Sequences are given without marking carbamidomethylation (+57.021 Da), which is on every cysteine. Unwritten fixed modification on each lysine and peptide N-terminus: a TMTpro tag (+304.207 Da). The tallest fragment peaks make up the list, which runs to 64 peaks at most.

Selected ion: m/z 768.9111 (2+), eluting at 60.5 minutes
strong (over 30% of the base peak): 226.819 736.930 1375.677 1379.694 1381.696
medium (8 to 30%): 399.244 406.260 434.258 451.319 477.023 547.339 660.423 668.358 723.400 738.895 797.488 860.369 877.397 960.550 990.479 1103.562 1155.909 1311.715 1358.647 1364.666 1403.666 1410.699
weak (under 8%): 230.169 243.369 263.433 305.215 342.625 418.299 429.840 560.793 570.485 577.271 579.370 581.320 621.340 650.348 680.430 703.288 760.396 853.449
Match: ELLHYCLER
Match probability: 0.99
Elemental formula: C62[13C]7H110N16[15N]2O19S
Error: -0.9 ppm
Cleavages seen: 6 of 8
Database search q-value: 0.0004
Fragment annotation: 305.22 = tag ion, 399.24 = b_4 2+, 406.26 = a_1, 434.26 = b_1, 547.34 = b_2, 560.79 = b_6 2+, 577.27 = y_4, 660.42 = b_3, 760.40 = precursor-NH3 2+, 797.49 = b_4, 860.37 = y_6-NH3, 877.40 = y_6, 960.55 = b_5, 990.48 = y_7, 1103.56 = y_8

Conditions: Proteins were cut into peptides with trypsin. Measurements were performed with Orbitrap Fusion Lumos as the instrument.